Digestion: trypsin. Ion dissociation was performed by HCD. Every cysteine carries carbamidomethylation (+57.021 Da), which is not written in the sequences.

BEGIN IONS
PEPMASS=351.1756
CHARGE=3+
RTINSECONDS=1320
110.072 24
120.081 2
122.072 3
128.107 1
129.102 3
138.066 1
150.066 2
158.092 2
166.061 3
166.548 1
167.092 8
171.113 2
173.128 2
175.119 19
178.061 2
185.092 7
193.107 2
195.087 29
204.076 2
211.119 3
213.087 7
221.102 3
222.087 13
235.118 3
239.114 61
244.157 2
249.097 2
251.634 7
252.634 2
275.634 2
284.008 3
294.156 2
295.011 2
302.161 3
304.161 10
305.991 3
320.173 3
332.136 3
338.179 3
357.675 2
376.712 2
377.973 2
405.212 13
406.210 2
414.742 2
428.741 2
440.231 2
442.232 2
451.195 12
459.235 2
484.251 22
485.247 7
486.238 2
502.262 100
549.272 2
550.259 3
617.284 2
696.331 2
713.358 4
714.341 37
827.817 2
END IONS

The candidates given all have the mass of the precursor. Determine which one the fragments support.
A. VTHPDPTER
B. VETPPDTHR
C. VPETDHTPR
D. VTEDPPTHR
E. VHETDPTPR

Pick A, VTHPDPTER. Ion matches (b and y): 11 for A, 1 for B, 1 for C, 1 for D and 1 for E.

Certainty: 99%
Labelled peaks: y4 at 502.262 | internal TH at 239.114 | y6 at 714.341 | imm(H) at 110.072 | y4-H2O at 484.251 | y1 at 175.119 | y3 at 405.212 | internal THPD at 451.195 | y2 at 304.161 | y4^2+ at 251.634 | internal PD at 213.087 | internal PD-CO at 185.092 | internal TH-CO at 211.119 | b5 at 550.259 | internal TH-H2O at 221.102 | b3-H2O at 320.173 | b3 at 338.179 | internal HP at 235.118 | y5 at 617.284 | y6-H2O at 696.331 | b5^2+ at 275.634 | y6^2+ at 357.675 | a2 at 173.128 | y1-NH3 at 158.092